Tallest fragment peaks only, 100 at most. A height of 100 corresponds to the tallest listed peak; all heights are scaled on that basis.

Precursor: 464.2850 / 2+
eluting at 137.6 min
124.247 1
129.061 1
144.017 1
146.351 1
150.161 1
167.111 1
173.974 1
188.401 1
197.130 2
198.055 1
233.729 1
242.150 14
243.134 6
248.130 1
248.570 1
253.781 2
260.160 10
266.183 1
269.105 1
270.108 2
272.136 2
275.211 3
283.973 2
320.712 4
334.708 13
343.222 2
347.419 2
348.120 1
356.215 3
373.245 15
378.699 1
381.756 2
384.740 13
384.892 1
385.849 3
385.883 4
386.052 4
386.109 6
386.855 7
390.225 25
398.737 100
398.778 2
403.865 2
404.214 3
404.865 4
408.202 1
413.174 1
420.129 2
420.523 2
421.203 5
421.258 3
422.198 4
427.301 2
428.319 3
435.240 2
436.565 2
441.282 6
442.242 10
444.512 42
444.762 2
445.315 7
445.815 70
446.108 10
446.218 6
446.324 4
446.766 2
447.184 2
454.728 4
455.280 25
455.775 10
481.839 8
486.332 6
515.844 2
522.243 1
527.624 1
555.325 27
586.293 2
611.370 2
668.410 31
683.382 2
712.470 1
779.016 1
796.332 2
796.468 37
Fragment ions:
y2: 260.160
y3: 373.245
y4: 486.332
b2: 272.136
b4: 442.242
b5: 555.325
b6: 668.410
b6^2: 334.708
b7: 796.468
b7^2: 398.737
y2-H2O: 242.150
y2-NH3: 243.134
y3-NH3: 356.215
b7-NH3^2: 390.225
parent-H2O^2: 455.280
parent-NH3^2: 455.775
Putative peptide: DRGLILQL
Est. probability: 98%
Matched intensity: 53%; Backbone bonds with an ion: 5 of 7; Residues the ladder does not order: D1-R2, G3-L4

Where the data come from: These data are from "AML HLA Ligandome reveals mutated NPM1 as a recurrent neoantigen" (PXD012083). Taxon: Homo sapiens. Sample details: material: peripheral blood mononuclear cells; clinical group: acute myeloid leukemia; extract: HLA-bound peptides (immunoprecipitation). No enzymatic digestion preceded the measurement of these peptides. The peptide ions were fragmented by CID.